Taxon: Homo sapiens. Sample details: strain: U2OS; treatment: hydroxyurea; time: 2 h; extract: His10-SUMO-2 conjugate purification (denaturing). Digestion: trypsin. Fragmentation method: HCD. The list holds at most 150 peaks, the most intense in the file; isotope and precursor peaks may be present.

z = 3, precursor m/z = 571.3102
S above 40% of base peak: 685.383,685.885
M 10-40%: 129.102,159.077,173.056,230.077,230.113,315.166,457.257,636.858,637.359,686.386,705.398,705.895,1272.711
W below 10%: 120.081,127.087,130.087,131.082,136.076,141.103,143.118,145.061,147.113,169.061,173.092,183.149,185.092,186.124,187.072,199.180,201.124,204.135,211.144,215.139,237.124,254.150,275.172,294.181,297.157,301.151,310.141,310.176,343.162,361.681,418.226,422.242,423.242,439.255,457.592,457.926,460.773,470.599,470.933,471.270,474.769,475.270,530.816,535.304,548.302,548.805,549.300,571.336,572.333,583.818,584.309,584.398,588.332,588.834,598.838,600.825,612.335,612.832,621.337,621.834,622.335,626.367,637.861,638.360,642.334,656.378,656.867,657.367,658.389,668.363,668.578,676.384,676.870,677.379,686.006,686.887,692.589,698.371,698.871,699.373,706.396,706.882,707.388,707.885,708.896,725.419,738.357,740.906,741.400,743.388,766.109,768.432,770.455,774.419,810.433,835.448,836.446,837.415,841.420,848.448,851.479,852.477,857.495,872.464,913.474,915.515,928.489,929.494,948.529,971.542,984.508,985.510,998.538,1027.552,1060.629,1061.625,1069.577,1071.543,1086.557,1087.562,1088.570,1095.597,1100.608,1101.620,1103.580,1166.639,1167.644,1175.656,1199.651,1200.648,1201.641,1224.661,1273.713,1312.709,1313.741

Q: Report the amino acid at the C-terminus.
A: The residue is lysine (K).

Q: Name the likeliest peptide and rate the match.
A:
#1 [+43.0058]-EGIPPDQQRLIFAGK	high, 99%

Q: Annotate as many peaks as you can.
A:
120.081,immonium F
129.102,y1-18
130.087,y1-17
145.061,a1
147.113,y1
173.056,b1
183.149,int(IP-28)
186.124,y2-18
204.135,y2
211.144,int(IP)
230.077,b2
275.172,y3
310.141,int(PPD)
315.166,a3
343.162,b3
422.242,y4
423.242,y4 isotope
457.257,y12^3+
457.592,y12^3+ isotope
457.926,y12^3+ 2nd isotope
530.816,y9^2+
588.332,y10^2+
588.834,y10^2+ isotope
636.858,y11^2+
637.359,y11^2+ isotope
637.861,y11^2+ 2nd isotope
638.360,y11^2+ 3rd isotope
676.384,y12-18^2+
676.870,y12-17^2+
685.383,y12^2+
685.885,y12^2+ isotope
686.386,y12^2+ 2nd isotope
686.887,y12^2+ 3rd isotope
1060.629,y9
1061.625,y9 isotope
1175.656,y10
1272.711,y11
1273.713,y11 isotope